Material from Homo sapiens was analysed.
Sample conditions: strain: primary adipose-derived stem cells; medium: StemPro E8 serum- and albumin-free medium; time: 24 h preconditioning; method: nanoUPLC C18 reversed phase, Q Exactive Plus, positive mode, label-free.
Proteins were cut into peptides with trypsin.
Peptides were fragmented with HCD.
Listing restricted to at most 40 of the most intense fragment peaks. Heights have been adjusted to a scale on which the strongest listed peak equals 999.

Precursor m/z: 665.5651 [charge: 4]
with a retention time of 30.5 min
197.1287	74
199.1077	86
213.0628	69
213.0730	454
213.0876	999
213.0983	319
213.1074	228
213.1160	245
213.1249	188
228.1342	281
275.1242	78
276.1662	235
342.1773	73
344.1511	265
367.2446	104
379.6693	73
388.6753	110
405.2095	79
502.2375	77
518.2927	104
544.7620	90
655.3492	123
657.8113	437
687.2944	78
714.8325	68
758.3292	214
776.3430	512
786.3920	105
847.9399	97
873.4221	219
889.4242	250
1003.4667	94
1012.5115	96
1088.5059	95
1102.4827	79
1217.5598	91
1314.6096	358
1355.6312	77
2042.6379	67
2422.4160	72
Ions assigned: b7 776.3430, y11^2 657.8113, y11 1314.6096, int(IN) 228.1342, b6-18^2 344.1511, b8 889.4242, y2 276.1662, y7 873.4221, b7-18 758.3292, y5 655.3492, b7^2 388.6753, y6 786.3920, y4 518.2927, y9 1088.5059, b9 1003.4667, y10 1217.5598, y9^2 544.7620, y3 405.2095, b6-18 687.2944, b2 275.1242, b9^2 502.2375, int(NLN) 342.1773, b7-18^2 379.6693, y12^2 714.8325
Putative peptide: HHNQSTAINLNNPESQSMHLETR at M+1
Confidence: highly likely
Modified residues: none; Monoisotopic mass: 2657.2365 Da; Backbone bonds with an ion: 14 of 22; Source protein: Eukaryotic translation initiation factor 3 subunit A (EIF3A, Q14152); Location: 211-233; Neutral mass: 2658.231 Da (M+1 peak)